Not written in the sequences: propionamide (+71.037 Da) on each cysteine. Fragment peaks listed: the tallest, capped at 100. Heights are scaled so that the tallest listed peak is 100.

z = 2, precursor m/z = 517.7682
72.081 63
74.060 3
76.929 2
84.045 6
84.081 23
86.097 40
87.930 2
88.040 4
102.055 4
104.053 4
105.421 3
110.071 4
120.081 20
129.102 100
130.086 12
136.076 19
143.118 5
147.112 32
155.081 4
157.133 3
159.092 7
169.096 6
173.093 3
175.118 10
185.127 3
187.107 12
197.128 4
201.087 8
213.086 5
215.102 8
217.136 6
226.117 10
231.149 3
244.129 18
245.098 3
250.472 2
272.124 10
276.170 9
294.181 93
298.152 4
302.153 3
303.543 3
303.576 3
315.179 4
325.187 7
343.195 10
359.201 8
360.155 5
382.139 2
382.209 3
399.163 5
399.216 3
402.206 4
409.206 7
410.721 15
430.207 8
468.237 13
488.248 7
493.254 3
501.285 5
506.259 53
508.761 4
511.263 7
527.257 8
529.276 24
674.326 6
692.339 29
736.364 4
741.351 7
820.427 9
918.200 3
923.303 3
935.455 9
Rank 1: VDKWPDFK 0.99
Mods: none
Elemental formula: C50H71N11O13
Calculated mass: 1033.5233 Da
Matched intensity: 75%
Bond coverage: 7 of 7
Neutral mass: 1033.522 Da
Matched peaks: 72.081 -> imm V | 84.081 -> imm K-NH3 | 88.040 -> imm D | 120.081 -> imm F | 129.102 -> y1-H2O | 130.086 -> y1-NH3 | 147.112 -> y1 | 159.092 -> imm W | 187.107 -> a2 | 213.086 -> int PD | 215.102 -> b2 | 244.129 -> int DK | 276.170 -> y2-H2O | 294.181 -> y2 | 315.179 -> int KW | 325.187 -> b3-H2O | 343.195 -> b3 | 360.155 -> int PDF | 399.163 -> int WPD | 402.206 -> y6-NH3^2 | 409.206 -> y3 | 410.721 -> y6^2 | 430.207 -> int DKW | 468.237 -> y7^2 | 488.248 -> y4-H2O | 506.259 -> y4 | 508.761 -> precursor-H2O^2 | 511.263 -> b4-H2O | 527.257 -> int DKWP | 529.276 -> b4 | 674.326 -> y5-H2O | 692.339 -> y5 | 741.351 -> b6 | 820.427 -> y6 | 935.455 -> y7

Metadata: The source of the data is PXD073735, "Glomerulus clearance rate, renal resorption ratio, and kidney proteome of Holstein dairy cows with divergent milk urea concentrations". Sample from Bos taurus. The sample: strain: German Holstein; material: kidney cortex and medulla; medium: total mixed ration, 15% crude protein. Proteins were cut into peptides with trypsin. Acquisition instrument: Q Exactive HF.